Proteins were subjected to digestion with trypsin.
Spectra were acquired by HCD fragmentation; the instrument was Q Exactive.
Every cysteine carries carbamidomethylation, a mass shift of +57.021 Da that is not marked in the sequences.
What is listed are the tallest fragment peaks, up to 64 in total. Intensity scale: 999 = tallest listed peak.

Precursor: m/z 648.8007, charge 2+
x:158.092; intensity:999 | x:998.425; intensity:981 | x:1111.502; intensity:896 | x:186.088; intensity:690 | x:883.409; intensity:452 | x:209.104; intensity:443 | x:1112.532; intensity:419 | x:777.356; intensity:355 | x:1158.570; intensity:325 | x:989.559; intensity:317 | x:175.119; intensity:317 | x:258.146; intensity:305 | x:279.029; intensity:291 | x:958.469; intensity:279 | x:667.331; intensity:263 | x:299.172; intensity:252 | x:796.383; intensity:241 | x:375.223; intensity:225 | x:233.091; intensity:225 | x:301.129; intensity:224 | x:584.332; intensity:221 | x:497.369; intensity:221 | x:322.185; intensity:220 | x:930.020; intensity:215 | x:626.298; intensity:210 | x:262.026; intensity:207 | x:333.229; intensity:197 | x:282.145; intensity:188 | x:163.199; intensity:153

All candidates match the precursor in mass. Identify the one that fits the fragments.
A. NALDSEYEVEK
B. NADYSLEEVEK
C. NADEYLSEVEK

(A)
Counting the matched b and y ions gives 8 for A, 3 for B and 3 for C.

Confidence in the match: 99%
Labelled peaks:
ion	m/z
y3	375.223
y5	667.331
y6	796.383
y7	883.409
y8	998.425
y9	1111.502
b2	186.088
b3	299.172
y2-H2O	258.146
b3-NH3	282.145
a2	158.092